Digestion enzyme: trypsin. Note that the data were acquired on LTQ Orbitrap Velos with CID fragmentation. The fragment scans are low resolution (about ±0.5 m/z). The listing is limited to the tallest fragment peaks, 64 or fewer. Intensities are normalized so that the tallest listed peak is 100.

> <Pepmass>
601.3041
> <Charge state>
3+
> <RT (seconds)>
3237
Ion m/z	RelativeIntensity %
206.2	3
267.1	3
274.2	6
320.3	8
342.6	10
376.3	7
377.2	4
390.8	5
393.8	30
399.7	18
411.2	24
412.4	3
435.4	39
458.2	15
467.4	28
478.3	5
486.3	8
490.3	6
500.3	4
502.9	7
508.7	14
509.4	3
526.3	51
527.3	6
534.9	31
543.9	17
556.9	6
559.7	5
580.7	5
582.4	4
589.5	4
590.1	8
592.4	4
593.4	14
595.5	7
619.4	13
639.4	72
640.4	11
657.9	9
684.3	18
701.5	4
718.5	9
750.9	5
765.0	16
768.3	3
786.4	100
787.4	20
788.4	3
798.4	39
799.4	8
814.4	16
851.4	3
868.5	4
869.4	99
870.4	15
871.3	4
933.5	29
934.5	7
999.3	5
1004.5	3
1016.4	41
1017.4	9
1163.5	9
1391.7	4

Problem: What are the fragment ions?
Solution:
206.2 → y3^2+
274.2 → y2
320.3 → y5^2+
342.6 → b3^2+
393.8 → y6^2+
399.7 → b4^2+
411.2 → y3
412.4 → y3 13C
435.4 → b5^2+
458.2 → b1
467.4 → y7^2+
502.9 → y8^2+
508.7 → b6^2+
526.3 → y4
559.7 → y9^2+
582.4 → b7^2+
639.4 → y5
640.4 → y5 13C
684.3 → b3
765.0 → b10^2+
786.4 → y6
787.4 → y6 13C
798.4 → b4
799.4 → b4 13C
814.4 → b11^2+
851.4 → b5-H2O
869.4 → b5
870.4 → b5 13C
933.5 → y7
934.5 → y7 13C
1004.5 → y8
1016.4 → b6
1017.4 → b6 13C
1163.5 → b7
1391.7 → b9

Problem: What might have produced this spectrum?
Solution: (tmt)-C(nem)PENAFFLDHVR
How sure: 99%

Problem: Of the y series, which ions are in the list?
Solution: y2, y3, y4, y5, y6, y7, y8 and y9.

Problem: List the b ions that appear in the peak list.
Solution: b1, b3, b4, b5, b6, b7, b9, b10 and b11.